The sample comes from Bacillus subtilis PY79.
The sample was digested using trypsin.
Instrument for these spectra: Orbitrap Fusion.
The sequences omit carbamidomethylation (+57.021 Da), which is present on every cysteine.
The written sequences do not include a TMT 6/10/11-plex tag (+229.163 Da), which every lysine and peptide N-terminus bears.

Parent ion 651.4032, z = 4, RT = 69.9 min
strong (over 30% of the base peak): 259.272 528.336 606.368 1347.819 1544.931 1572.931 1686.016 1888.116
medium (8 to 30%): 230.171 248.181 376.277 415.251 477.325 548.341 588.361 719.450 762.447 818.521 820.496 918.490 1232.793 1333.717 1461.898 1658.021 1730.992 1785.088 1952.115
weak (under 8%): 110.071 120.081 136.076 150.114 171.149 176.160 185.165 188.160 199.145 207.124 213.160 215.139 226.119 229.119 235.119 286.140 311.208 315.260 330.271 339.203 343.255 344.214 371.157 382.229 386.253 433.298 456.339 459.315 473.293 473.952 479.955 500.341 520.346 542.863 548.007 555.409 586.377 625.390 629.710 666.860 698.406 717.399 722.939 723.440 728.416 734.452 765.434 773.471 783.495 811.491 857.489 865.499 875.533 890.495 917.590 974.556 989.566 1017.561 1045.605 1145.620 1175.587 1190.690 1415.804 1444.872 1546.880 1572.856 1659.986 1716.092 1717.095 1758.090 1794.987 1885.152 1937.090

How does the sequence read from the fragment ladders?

Precursor record: m/z 651.4032 | charge 4+ | neutral mass 2601.584 Da.

Beginning at water plus a proton (19.018), read the y ions from the C-terminus:
y1 376.277: +357.259 = K(+229.16)
y2 477.325: +101.048 = T
y3 606.368: +129.043 = E
y4 719.450: +113.082 = L/I
y5 818.521: +99.071 = V
y6 917.590: +99.069 = V
How far from the last y ion to MH+? 1685.00 = an unread stretch

From the N-terminus, the b series, with one proton (1.007) as its origin:
b1 344.214: +343.207 = N with the terminal +229.16
b2 415.251: +71.037 = A
b3 528.336: +113.085 = L/I
b4 625.390: +97.054 = P
b5 762.447: +137.057 = H
b6 875.533: +113.086 = L/I
b7 1232.793: +357.260 = K(+229.16)
b8 1347.819: +115.026 = D
b9 1444.872: +97.053 = P
b10 1572.931: +128.059 = Q
b11 1686.016: +113.085 = L/I
b12 1785.088: +99.072 = V

Result: NALPHLKDPQIVVIETK, 2601.583 Da (calculated). The mass differences alone cannot distinguish L from I.

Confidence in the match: 0.99
Peak identities: 110.071 = imm. H | 171.149 = internal VV-CO | 185.165 = internal IV-CO | 199.145 = internal VV | 207.124 = internal PH-CO | 213.160 = internal IV | 226.119 = internal PQ | 230.171 = tag ion | 235.119 = internal PH | 339.203 = internal PQI | 344.214 = b1 | 376.277 = y1 | 415.251 = b2 | 459.315 = y2-H2O | 473.293 = internal KD | 477.325 = y2 | 500.341 = a3 | 528.336 = b3 | 586.377 = internal LKD | 588.361 = y3-H2O | 606.368 = y3 | 625.390 = b4 | 698.406 = internal KDPQ | 719.450 = y4 | 722.939 = b9++ | 723.440 = internal HLKD | 734.452 = a5 | 762.447 = b5 | 818.521 = y5 | 820.496 = internal PHLKD | 875.533 = b6 | 917.590 = y6 | 1232.793 = b7 | 1347.819 = b8 | 1444.872 = b9 | 1544.931 = a10 | 1572.931 = b10 | 1658.021 = a11 | 1686.016 = b11 | 1785.088 = b12